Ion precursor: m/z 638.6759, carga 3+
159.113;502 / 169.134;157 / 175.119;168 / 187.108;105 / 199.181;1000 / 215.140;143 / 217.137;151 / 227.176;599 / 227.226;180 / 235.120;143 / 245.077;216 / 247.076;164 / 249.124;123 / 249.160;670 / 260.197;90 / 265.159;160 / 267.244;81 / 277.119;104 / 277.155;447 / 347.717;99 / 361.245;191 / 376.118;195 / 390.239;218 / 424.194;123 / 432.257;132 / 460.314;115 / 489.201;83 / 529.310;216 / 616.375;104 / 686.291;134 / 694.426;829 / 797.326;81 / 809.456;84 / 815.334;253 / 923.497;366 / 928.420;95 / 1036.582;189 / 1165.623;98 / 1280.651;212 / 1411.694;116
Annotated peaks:
mz,ion
260.197,y2+ +IK
361.245,y3+ +T
460.314,y4+ +V
694.426,y6+ +PH
347.717,y6++
809.456,y7+ +D
923.497,y8+ +N
1036.582,y9+ +I
1165.623,y10+ +E
1280.651,y11+ +D
1411.694,y12+ +M
227.176,b2+ +IL
390.239,b3+ +Y
199.181,a2+
215.140,int. TI
235.120,int. PH
245.077,int. DE
247.076,int. MD
249.160,int. LY-CO
277.155,int. LY
376.118,int. MDE
489.201,int. LMDE
Candidates, best first:
1. ILYLMDEINDPHVTIK (confidence 0.99)
Modifications: none; Formula: C87H140N20O26S; Error: +4.7 ppm; Intensity explained: 69%; Bond coverage: 12 of 15; Taxon: Danio rerio; Precursor neutral mass: 1913.006 Da; Residues the ladder does not order: P11-H12, I15-K16

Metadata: Sample species: Danio rerio. The peptides come from proteins digested with trypsin. For these spectra the fragmentation method was HCD.